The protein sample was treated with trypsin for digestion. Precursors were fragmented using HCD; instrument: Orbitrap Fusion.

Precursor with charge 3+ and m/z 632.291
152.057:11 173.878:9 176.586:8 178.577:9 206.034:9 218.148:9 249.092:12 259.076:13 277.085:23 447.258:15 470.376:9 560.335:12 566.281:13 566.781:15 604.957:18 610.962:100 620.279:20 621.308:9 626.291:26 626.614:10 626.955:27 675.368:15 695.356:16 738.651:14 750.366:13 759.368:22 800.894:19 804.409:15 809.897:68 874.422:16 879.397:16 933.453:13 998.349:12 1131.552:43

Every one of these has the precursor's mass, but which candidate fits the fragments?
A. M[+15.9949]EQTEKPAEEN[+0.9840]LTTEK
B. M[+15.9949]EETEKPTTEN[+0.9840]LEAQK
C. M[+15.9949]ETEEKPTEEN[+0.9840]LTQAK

M[+15.9949]ETEEKPTEEN[+0.9840]LTQAK, labeled C. Matched b and y ions stand at 4 for A, 6 for B and 12 for C.

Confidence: firm
What each peak is: 218.148: y2 | 249.092: a2 | 259.076: b2-H2O | 277.085: b2 | 447.258: y4 | 560.335: y5 | 566.281: y10 2+ | 566.781: y10 2+ 13C | 610.962: precursor-CH4SO 3+ | 626.291: precursor-H2O 3+ | 626.614: precursor-NH3 3+ | 675.368: y6 | 750.366: y13-H2O 2+ | 759.368: y13 2+ | 800.894: y14-H2O 2+ | 804.409: y7 | 809.897: y14 2+ | 874.422: y15 2+ | 933.453: y8 | 1131.552: y10